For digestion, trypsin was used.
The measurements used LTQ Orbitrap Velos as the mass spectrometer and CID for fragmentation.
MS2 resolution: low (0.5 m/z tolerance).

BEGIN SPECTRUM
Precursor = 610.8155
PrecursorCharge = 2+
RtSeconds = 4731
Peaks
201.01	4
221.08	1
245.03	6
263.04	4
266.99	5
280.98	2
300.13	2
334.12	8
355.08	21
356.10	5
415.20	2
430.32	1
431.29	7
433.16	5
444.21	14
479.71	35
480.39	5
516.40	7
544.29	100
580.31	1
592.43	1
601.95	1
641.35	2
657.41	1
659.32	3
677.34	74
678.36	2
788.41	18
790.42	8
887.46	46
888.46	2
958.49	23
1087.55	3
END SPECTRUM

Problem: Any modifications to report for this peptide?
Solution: Yes, list oxidation on M2.

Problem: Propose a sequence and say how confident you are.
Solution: IM[+15.9949]GLLPFVAED
Reliability: high

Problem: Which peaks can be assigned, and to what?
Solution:
544.29  b5
677.34  y6
887.46  b8
958.49  b9
788.41  b7
334.12  y3
790.42  y7
516.40  a5
431.29  b4
245.03  y2-H2O
433.16  y4
263.04  y2
659.32  y6-H2O
1087.55  b10
678.36  y6+i
300.13  b3-H2O
415.20  y4-H2O
888.46  b8+i
641.35  b6

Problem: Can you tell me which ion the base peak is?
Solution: At m/z 544.29: b5, corresponding to the first 5 residues (IMGLL), charge 1+.

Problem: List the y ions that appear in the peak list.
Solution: y2, y3, y4, y6 and y7.

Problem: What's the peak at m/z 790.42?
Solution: The ion observed at m/z 790.42 is y7. It represents the last 7 residues (LPFVAED), charge 1+.

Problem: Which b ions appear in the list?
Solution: b4, b5, b6, b7, b8, b9 and b10.